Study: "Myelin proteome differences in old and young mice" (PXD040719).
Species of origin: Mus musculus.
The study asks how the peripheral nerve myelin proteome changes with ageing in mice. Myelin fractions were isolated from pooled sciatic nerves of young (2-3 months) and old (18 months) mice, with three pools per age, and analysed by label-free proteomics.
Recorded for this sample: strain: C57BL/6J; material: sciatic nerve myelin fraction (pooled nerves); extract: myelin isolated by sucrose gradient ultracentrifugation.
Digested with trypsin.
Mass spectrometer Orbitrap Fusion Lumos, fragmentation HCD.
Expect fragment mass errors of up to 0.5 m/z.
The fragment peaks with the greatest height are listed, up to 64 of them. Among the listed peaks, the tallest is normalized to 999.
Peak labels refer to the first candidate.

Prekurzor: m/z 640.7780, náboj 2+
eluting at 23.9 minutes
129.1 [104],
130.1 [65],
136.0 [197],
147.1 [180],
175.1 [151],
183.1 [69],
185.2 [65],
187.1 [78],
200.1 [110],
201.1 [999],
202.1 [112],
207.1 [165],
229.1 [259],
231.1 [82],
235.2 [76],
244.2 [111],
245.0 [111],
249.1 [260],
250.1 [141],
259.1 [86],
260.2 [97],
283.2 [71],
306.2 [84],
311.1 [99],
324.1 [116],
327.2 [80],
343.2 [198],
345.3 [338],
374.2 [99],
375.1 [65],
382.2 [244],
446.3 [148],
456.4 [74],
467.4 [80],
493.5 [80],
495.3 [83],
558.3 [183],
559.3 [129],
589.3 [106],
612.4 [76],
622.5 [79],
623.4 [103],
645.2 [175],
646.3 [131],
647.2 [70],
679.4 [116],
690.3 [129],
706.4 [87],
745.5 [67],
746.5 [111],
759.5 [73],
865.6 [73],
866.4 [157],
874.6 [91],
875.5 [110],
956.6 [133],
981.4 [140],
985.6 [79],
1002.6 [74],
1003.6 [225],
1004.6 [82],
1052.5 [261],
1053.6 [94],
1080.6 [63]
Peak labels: 129.1 [y1-H2O], 147.1 [y1], 201.1 [a2], 229.1 [b2], 283.2 [b3-NH3], 327.2 [y3-H2O], 345.3 [y3], 446.3 [y4], 558.3 [y5-NH3], 706.4 [y6], 866.4 [y8], 981.4 [y9], 1052.5 [y10], 1053.6 [y10 13C]
Best candidate: DIADGCMETPTK
Assignment confidence: 99%
Calculated mass: 1279.5424 Da
Matched intensity: 36%
Cleavages seen: 7 of 11
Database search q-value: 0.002
Protein match: AHNAK nucleoprotein 2 (Ahnak2, A0A7N9VR94)
Location: 213-224
Taxon: Mus musculus
Residues the ladder does not order: D1-I2, G5-C6, M7-E8, P10-T11